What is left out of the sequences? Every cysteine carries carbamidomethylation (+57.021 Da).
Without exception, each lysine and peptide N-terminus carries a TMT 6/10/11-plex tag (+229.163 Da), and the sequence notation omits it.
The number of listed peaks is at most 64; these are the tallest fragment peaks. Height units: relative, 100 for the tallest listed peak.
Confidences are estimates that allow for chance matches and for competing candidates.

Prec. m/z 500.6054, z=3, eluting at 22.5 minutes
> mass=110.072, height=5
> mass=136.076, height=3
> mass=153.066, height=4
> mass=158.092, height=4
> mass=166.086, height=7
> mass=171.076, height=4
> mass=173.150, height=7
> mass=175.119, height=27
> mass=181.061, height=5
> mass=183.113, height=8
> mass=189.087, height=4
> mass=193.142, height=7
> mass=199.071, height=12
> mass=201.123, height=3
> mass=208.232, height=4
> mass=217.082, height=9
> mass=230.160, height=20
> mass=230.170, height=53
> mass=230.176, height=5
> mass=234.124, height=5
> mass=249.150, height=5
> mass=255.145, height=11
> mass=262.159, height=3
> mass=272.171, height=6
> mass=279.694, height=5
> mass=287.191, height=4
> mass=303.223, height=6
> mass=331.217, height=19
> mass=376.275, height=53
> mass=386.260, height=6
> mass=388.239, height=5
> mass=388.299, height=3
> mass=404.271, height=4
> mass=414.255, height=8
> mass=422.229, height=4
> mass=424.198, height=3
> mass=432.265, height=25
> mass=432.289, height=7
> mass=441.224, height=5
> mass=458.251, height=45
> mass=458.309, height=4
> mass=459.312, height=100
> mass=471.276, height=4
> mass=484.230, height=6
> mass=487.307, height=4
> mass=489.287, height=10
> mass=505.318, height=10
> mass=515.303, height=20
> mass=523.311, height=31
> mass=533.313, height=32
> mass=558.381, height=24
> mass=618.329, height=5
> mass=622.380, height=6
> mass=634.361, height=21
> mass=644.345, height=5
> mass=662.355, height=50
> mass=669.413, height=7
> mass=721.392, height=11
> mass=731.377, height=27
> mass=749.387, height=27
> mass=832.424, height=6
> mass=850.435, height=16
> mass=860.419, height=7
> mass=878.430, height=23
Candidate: TTTESEVM[+15.9949]K (confidence 0.99)
Modified residues: oxidation on M8; Elemental formula: C57[13C]8H112N12[15N]2O23S; Calculated monoisotopic mass: 1498.7955 Da; Precursor error: -0.7 ppm; Species: Homo sapiens
Interpreted peaks: [(459.312, "y2-CH4SO"), (230.170, "intact tag"), (376.275, "y1"), (662.355, "b4"), (533.313, "b3"), (523.311, "y2"), (749.387, "b5"), (731.377, "b5-H2O"), (432.265, "b2"), (558.381, "y3-CH4SO"), (878.430, "b6"), (634.361, "a4"), (515.303, "b3-H2O"), (230.160, "y2-CH4SO 2+"), (331.217, "b1"), (850.435, "a6"), (199.071, "internal ES-H2O"), (721.392, "a5"), (505.318, "a3"), (217.082, "internal ES"), (414.255, "b2-H2O"), (860.419, "b6-H2O"), (622.380, "y3"), (303.223, "a1"), (644.345, "b4-H2O"), (404.271, "a2"), (189.087, "internal ES-CO"), (262.159, "y2 2+")]

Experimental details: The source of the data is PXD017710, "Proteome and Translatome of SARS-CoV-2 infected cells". This one is from Homo sapiens. Sample conditions: run type: fraction series; material: cells; fraction: 2. Protease: trypsin. Spectra from Q Exactive HF, fragmentation method HCD.